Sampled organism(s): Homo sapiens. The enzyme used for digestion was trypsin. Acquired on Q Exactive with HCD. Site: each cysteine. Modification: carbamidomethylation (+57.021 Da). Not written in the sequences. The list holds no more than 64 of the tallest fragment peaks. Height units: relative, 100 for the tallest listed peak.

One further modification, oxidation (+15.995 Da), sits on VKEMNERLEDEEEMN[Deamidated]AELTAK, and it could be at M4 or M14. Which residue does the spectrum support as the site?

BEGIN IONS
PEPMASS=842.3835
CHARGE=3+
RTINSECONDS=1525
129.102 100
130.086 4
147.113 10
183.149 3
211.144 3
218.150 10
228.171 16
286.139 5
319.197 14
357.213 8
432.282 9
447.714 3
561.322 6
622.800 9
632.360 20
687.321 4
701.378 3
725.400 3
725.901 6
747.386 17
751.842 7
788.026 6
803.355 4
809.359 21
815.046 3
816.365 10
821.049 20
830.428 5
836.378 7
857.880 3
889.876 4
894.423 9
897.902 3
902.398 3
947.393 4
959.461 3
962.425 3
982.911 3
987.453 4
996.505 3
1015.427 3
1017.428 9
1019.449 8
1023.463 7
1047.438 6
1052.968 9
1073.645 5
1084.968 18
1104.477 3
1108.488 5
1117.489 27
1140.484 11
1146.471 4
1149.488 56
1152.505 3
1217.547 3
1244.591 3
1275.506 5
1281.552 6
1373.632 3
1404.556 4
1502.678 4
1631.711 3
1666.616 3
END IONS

M14 bears the modification, and the peptide is VKEMNERLEDEEEM[Oxidation]N[Deamidated]AELTAK. Compatible with b10(2+) at 622.800, b13(2+) at 816.365 and y8 at 894.423: M14. Not compatible: M4.

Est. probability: 99%
Peak labels:
* 129.102 = y1-H2O
* 130.086 = y1-NH3
* 147.113 = y1
* 211.144 = b2-NH3
* 218.150 = y2
* 228.171 = b2
* 319.197 = y3
* 357.213 = b3
* 432.282 = y4
* 447.714 = y8(2+)
* 561.322 = y5
* 622.800 = b10(2+)
* 632.360 = y6
* 687.321 = b11(2+)
* 747.386 = y7
* 751.842 = b12(2+)
* 809.359 = y20(3+)
* 816.365 = b13(2+)
* 821.049 = parent-CH4SO(3+)
* 830.428 = y8-CH4SO
* 836.378 = parent-H2O(3+)
* 889.876 = b14(2+)
* 894.423 = y8
* 897.902 = y15(2+)
* 947.393 = b15(2+)
* 959.461 = y9-CH4SO
* 962.425 = y16(2+)
* 982.911 = b16(2+)
* 987.453 = y17-CH4SO(2+)
* 1019.449 = y17(2+)
* 1023.463 = y9
* 1047.438 = b17(2+)
* 1052.968 = y18-CH4SO(2+)
* 1084.968 = y18(2+)
* 1117.489 = y19-CH4SO(2+)
* 1140.484 = y19-H2O(2+)
* 1149.488 = y19(2+)
* 1152.505 = y10
* 1217.547 = y11-CH4SO
* 1244.591 = b10
* 1281.552 = y11
* 1373.632 = b11
* 1502.678 = b12
* 1631.711 = b13